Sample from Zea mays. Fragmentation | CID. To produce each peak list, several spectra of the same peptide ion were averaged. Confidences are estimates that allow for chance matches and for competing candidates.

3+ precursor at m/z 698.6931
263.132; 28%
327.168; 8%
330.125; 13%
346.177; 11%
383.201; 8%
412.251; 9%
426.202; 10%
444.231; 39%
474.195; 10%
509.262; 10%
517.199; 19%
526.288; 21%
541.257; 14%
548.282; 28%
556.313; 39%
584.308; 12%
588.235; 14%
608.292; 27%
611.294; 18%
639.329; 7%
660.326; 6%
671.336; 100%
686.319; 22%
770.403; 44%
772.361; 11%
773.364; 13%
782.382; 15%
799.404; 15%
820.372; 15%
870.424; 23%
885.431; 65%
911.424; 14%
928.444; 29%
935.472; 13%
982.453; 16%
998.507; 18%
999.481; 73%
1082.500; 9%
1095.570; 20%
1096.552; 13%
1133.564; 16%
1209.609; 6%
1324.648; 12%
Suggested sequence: AGVALNC(cam)LEAPLDVDIPGGGR [99%]
Mods: carbamidomethylation on C7; Molecular formula: C89H148N26O30S; Explained intensity: 71%; Order taken from the database: A1-L5, I16-P17, G18-R21
Fragment annotation: 327.168: y7-H2O 2+; 330.125: int(DVD); 346.177: y4; 412.251: b5; 426.202: y5-NH3; 474.195: int(C(cam)LEA); 509.262: b6-NH3; 517.199: int(NC(cam)LE); 526.288: b6; 548.282: y11 2+; 556.313: y6; 639.329: y13-H2O 2+; 671.336: y7; 686.319: b7; 770.403: y8; 782.382: b8-NH3; 799.404: b8; 885.431: y9; 911.424: b9-NH3; 928.444: b9; 982.453: b10-NH3; 998.507: y10; 999.481: b10; 1095.570: y11; 1096.552: b11; 1209.609: b12; 1324.648: b13